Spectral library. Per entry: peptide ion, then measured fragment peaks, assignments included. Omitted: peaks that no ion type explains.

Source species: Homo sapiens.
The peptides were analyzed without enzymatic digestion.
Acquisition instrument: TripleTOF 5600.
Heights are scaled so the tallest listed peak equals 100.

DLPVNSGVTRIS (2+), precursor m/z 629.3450
515.292 ... 42 (y10^2+), 719.406 ... 35 (y7), 815.434 ... 15 (y8-H2O), 833.455 ... 100 (y8),
883.462 ... 22 (b9), 932.522 ... 54 (y9), 1029.576 ... 39 (y10)
How sure: 99%